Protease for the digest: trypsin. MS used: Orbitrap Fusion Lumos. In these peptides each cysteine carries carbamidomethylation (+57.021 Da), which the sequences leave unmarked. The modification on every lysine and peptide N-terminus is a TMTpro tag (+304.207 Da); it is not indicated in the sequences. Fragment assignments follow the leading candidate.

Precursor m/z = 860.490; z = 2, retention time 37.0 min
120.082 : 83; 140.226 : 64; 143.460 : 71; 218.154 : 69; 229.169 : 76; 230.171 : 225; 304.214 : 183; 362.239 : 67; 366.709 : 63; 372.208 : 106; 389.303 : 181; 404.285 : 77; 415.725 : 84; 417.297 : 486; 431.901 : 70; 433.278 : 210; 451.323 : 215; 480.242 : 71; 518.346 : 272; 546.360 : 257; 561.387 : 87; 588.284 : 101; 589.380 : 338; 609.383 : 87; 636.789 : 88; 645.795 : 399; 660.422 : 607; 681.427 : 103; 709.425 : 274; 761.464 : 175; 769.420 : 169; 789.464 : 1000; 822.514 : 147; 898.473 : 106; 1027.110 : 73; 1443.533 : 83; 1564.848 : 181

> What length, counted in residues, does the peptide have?
Residue count: 10.

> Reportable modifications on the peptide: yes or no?
No reportable modification.

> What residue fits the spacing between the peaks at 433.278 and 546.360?
Gap 113.082: leucine or isoleucine (L/I), residue mass 113.084.

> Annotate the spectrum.
y1	451.323
y3	609.383
y4	769.420
y5	898.473
b1	362.239
b2	433.278
b3	546.360
b4	709.425
b5	822.514
a4	681.427

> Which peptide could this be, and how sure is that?
GALYLECSAK [very high]

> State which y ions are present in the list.
y1, y3, y4 and y5.